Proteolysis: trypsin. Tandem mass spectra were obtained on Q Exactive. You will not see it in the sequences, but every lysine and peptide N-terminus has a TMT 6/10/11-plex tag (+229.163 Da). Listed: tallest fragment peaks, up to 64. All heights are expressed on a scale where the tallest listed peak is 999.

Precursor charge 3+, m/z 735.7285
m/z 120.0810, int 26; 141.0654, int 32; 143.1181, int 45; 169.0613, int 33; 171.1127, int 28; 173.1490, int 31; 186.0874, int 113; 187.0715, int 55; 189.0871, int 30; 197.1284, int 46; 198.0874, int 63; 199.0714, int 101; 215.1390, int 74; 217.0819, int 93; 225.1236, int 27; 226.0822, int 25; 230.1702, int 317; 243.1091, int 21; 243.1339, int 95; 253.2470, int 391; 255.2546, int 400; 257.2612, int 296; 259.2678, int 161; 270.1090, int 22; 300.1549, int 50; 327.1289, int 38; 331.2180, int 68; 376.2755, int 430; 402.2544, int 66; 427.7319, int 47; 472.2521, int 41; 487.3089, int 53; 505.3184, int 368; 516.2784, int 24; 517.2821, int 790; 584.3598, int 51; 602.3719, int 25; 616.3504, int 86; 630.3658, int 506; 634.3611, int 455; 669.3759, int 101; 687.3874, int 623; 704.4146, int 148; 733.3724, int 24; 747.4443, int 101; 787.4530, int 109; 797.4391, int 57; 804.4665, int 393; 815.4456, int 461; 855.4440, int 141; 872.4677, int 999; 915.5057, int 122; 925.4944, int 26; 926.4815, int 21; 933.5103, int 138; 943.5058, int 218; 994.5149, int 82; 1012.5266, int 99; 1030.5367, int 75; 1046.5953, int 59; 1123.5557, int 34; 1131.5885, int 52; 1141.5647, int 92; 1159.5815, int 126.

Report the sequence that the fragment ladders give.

The precursor ion at m/z 735.7285 carries charge 3+, so its neutral mass is 2204.164 Da.

y ladder (C-terminus first), start = water + proton (19.018):
y1 376.2755: +357.2577 = K(+229.16)
y2 505.3184: +129.0429 = E
y3 634.3611: +129.0427 = E
y4 747.4443: +113.0832 = L/I
y5 804.4665: +57.0222 = G
y6 933.5103: +129.0438 = E
y7 1046.5953: +113.0850 = L/I
The last y ion falls 1158.58 short of MH+, which corresponds to an open gap

The b ladder begins at 1.007 (a proton) and is read from the N-terminus:
b1 331.2180: +330.2107 = T with the terminal +229.16
b2 402.2544: +71.0364 = A
b3 517.2821: +115.0277 = D
b4 630.3658: +113.0837 = L/I
b5 687.3874: +57.0216 = G
b6 815.4456: +128.0582 = Q
b7 872.4677: +57.0221 = G
b8 943.5058: +71.0381 = A
b9 1030.5367: +87.0309 = S
b10 1159.5815: +129.0448 = E

Record: peptide TADLGQGASELEGLEEK, matched; mass 2204.158 Da, calculated. These steps cannot tell L from I.

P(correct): 0.99
Fragment matches:
143.1181	LG-CO internal
171.1127	LG internal
186.0874	GQ internal
187.0715	AD internal
189.0871	SE-CO internal
199.0714	SE-H2O internal
215.1390	EL-CO internal
217.0819	SE internal
225.1236	EL-H2O internal
230.1702	intact tag
243.1091	GQG internal
243.1339	EL internal
300.1549	ADL internal
331.2180	b1
376.2755	y1
402.2544	b2
487.3089	y2-H2O
505.3184	y2
517.2821	b3
602.3719	a4
616.3504	y3-H2O
630.3658	b4
634.3611	y3
669.3759	b5-H2O
687.3874	b5
747.4443	y4
787.4530	a6
797.4391	b6-H2O
804.4665	y5
815.4456	b6
855.4440	b7-NH3
872.4677	b7
915.5057	y6-H2O
925.4944	b8-H2O
926.4815	b8-NH3
933.5103	y6
943.5058	b8
1012.5266	b9-H2O
1030.5367	b9
1046.5953	y7
1131.5885	a10
1141.5647	b10-H2O
1159.5815	b10